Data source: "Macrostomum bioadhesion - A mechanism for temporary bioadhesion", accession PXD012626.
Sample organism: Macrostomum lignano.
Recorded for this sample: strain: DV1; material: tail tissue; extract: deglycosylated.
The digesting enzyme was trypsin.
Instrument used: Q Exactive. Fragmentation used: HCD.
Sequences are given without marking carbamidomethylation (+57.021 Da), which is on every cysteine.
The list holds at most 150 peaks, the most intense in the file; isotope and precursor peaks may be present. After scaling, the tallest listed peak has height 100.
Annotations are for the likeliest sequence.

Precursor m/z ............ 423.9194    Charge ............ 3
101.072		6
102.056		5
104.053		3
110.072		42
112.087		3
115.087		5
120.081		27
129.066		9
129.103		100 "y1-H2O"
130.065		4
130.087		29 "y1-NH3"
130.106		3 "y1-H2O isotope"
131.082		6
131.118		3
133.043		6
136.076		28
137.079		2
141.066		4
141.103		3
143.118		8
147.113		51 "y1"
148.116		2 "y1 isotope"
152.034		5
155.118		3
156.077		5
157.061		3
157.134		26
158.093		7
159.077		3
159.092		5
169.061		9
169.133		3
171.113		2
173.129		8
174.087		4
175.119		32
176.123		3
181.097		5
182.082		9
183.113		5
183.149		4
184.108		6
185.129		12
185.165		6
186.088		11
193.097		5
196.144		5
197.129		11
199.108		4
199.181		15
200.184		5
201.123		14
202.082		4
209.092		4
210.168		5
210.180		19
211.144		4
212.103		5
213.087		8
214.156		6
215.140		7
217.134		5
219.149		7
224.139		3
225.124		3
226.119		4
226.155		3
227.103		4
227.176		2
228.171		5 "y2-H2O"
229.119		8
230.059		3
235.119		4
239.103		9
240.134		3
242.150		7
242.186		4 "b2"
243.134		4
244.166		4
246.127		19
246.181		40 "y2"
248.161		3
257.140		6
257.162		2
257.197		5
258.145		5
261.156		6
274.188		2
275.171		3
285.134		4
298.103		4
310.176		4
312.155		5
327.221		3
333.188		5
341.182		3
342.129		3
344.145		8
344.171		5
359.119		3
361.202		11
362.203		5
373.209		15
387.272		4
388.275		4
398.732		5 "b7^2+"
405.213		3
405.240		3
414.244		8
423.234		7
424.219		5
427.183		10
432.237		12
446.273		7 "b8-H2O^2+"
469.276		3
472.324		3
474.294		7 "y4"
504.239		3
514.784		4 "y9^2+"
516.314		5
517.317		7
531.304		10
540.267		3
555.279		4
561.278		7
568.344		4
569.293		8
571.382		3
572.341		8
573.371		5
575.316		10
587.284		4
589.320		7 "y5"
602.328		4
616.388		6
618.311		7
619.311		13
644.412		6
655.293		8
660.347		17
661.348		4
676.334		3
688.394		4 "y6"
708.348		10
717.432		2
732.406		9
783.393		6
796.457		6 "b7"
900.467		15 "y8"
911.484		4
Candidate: LKKPDVDIDVK (99%)
Modifications: none
Theoretical neutral mass: 1268.7340 Da
Explained intensity: 24%
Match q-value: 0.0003
Order taken from the database: L1-K2, P4-D5, I8-D9